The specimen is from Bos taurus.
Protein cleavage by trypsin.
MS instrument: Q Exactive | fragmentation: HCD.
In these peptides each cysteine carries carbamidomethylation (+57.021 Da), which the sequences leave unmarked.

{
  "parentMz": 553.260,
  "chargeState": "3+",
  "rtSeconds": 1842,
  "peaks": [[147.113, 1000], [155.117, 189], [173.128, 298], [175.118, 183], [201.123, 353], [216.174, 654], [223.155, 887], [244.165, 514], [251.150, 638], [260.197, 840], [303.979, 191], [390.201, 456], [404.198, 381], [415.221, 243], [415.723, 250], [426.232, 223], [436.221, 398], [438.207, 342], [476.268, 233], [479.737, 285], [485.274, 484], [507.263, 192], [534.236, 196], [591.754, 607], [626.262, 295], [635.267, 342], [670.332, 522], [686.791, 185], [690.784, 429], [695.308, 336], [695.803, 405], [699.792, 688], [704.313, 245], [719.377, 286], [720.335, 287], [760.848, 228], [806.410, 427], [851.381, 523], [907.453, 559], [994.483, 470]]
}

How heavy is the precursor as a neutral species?
Multiplying (m/z − 1.00728) by 3 gives a neutral mass of 1656.758 Da.

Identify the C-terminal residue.
That is lysine (K).

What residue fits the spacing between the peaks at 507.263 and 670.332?
The gap is 163.069, which matches tyrosine (Y), residue mass 163.063.

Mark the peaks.
- 147.11: y1
- 223.16: a2
- 251.15: b2
- 260.20: y2
- 404.20: b6++
- 476.27: y4
- 507.26: b4
- 534.24: b8++
- 591.75: b9++
- 626.26: b10-H2O++
- 635.27: b10++
- 670.33: b5
- 690.78: b11-H2O++
- 695.31: y11-H2O++
- 695.80: y11-NH3++
- 699.79: b11++
- 704.31: y11++
- 720.34: y6
- 760.85: y12++
- 851.38: y7

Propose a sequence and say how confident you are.
HIQQYHMEDSEIK 0.99